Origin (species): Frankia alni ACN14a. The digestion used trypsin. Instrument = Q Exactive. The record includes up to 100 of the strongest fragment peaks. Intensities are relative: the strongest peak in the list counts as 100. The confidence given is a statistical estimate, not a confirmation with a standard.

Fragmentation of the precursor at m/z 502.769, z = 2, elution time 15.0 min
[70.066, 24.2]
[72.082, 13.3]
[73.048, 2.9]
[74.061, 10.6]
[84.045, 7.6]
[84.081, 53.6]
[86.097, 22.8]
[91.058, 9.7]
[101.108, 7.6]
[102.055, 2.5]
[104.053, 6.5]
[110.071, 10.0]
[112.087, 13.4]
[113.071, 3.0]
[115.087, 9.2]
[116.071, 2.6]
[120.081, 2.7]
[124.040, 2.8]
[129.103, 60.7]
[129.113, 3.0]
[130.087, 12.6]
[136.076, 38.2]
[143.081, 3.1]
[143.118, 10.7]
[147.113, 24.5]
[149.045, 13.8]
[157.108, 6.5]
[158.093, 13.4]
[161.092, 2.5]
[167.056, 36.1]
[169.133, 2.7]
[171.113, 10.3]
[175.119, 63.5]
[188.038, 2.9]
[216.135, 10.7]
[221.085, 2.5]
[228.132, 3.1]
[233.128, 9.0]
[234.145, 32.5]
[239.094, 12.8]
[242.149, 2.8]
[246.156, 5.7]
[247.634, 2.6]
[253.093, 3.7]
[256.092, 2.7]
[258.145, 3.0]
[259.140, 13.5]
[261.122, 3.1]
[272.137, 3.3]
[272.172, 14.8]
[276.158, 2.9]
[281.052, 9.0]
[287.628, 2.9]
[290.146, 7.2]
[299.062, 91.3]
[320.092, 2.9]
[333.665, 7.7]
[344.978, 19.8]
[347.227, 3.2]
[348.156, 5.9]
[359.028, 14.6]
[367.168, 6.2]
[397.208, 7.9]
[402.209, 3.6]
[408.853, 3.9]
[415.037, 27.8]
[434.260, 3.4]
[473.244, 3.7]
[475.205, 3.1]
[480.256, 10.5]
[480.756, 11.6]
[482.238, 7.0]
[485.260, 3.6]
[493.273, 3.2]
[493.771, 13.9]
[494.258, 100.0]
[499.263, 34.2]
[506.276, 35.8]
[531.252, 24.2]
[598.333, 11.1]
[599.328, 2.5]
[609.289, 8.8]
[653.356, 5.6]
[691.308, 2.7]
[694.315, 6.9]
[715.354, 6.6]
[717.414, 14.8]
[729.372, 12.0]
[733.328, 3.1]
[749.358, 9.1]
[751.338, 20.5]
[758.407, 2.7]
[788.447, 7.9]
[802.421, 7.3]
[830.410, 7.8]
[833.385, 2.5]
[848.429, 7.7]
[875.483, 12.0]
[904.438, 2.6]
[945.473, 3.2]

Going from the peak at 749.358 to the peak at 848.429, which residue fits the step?
That is a gap of 99.071, so it matches valine (V) (residue mass 99.068).

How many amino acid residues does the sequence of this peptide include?
It has 8 residues.

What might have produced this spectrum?
RVQDVMTR, probability 0.99

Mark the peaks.
- 72.082: V immonium
- 74.061: T immonium
- 84.045: Q-NH3 immonium
- 104.053: M immonium
- 112.087: R-NH3 immonium
- 129.113: a1
- 157.108: y1-H2O
- 158.093: y1-NH3
- 175.119: y1
- 259.140: y2-NH3
- 482.238: b4-NH3
- 494.258: p-NH3²⁺
- 499.263: b4
- 506.276: y4
- 598.333: b5
- 729.372: b6
- 749.358: y6
- 848.429: y7
Likely co-fragmented peptide: TSRGEYGM(+15.99)DPYSK (3+), giving y1 147.113, y2 234.145, y3 397.208, b4 402.209, b5 531.252, y5 609.289, b6 694.315, b7 751.338